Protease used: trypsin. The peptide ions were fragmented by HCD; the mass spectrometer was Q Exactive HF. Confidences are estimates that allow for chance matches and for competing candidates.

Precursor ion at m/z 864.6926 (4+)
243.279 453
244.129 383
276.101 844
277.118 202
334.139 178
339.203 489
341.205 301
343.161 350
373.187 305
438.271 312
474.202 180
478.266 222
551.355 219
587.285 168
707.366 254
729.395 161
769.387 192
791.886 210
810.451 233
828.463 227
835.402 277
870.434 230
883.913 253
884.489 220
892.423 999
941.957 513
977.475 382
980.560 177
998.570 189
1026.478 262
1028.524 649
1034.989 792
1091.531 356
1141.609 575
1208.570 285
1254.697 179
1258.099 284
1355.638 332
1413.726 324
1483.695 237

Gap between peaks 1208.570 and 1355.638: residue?
Subtraction gives 147.068, which matches the residue mass of phenylalanine (F) (147.068).

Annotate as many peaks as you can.
y2 +WK(+8) 341.205, y3 +H 478.266, y6 +GYA 769.387, y7 +T 870.434, y10 +SNH 1208.570, y11 +F 1355.638, y12 +Q 1483.695, y13++ +V 791.886, y14++ +S 835.402, y15++ +N 892.423, y16++ +V 941.957, y17++ +A 977.475, y18++ +D 1034.989, y19++ +I 1091.531, y22++ +GFE 1258.099, b3 +AAT 244.129, b7 729.395, b8 +V 828.463, b10 +LG 998.570, y15-NH3++ 883.913, y18-NH3++ 1026.478, b4-H2O 373.187, b8-H2O 810.451, b10-H2O 980.560, int(FE) 277.118, int(GFE) 334.139, int(PLQ) 339.203, int(PLQV) 438.271, int(PLQVL) 551.355

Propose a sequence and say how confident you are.
AATFPLQVLGFEIDAVNSVQFSNHTGYAHWK(+8) (high, 90%)